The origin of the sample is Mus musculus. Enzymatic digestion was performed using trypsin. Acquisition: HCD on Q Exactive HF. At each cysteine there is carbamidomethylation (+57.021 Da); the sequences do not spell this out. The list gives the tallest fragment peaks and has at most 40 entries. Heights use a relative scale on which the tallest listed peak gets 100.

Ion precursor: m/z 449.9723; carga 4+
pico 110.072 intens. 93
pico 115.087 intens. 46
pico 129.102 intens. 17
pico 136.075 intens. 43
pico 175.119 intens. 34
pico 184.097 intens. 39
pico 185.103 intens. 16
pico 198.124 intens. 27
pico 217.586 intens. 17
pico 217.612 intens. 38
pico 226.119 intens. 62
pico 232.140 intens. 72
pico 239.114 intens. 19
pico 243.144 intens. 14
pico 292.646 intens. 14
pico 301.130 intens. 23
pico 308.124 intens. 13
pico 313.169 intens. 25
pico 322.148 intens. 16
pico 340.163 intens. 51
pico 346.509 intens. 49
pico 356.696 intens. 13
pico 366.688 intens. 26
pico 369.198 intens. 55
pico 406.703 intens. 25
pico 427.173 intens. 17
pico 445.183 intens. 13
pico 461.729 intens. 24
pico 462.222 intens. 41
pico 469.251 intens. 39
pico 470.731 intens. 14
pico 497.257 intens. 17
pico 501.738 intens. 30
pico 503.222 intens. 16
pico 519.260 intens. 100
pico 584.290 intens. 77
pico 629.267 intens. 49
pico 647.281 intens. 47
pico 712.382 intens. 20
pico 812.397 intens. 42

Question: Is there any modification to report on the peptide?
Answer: Yes, specifically succinylation on K10.

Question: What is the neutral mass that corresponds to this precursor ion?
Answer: The value is 1795.860 Da, the product of (m/z − 1.00728) and 4.

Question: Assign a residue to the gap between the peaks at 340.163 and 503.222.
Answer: A gap of 163.059 fits tyrosine (Y), residue mass 163.063.

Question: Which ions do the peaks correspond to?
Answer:
mz,ion
519.260,y8++
110.072,Imm-H
584.290,y5
232.140,y2
226.119,internal-PQ
369.198,y3
340.163,b3
346.509,y8+++
629.267,b6-H2O
647.281,b6
136.075,Imm-Y
812.397,y6
462.222,y7-NH3++
175.119,y1
198.124,internal-PQ-CO
406.703,y6++
461.729,y7-H2O++
301.130,internal-HY
239.114,internal-TH
497.257,y4
185.103,y3++
503.222,b4
322.148,b3-H2O
292.646,y5++
470.731,y7++
308.124,internal-YGS
445.183,internal-HYGS

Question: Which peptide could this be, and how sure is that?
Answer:
- TTHYGSLPQK[+100.0160]SQHGR (firm, 99%)

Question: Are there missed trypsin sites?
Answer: None.

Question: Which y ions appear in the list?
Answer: y1, y2, y3, y4, y5, y6, y7 and y8.

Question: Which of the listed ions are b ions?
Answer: b3, b4 and b6.